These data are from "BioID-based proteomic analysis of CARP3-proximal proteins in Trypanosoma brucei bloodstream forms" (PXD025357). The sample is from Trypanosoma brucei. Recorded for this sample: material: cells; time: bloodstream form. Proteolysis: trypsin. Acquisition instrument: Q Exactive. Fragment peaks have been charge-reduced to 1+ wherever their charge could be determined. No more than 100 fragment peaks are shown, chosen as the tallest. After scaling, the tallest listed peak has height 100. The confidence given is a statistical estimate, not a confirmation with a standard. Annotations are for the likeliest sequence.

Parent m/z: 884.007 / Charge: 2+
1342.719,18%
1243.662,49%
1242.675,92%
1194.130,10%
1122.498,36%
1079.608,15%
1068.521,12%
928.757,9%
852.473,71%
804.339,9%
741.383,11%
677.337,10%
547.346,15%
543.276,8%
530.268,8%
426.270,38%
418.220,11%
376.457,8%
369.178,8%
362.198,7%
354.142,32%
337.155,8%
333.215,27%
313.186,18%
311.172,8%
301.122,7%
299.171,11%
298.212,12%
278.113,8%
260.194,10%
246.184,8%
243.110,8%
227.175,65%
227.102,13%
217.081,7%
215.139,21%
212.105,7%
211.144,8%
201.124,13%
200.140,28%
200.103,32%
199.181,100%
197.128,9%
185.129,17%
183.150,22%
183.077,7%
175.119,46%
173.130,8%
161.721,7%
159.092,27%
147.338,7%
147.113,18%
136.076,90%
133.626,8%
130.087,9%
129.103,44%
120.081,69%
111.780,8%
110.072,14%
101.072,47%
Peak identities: 101.07 imm(Q), 120.08 imm(F), 129.10 y1-18, 130.09 y1-17, 136.08 imm(Y), 147.11 y1, 173.13 internal LS-28, 185.13 internal LA, 197.13 internal TL-18, 199.18 a2, 200.10 internal AQ, 201.12 internal LS, 215.14 internal TL, 227.18 b2, 246.18 y2, 278.11 internal YN, 298.21 b3, 299.17 internal AQV, 313.19 internal LAQ, 333.22 y3, 426.27 b4, 547.35 y5, 852.47 y8, 1079.61 y10, 1242.68 y11
ID: LLAQVYNLSAFTLSVK
P(correct): 99%
Other contenders: none in contention
Monoisotopic mass: 1765.9978 Da
Share of listed intensity explained: 63%
Neutral mass: 1765.999 Da
Stretches of unproven order: N7-L8, S9-F11, T12-L13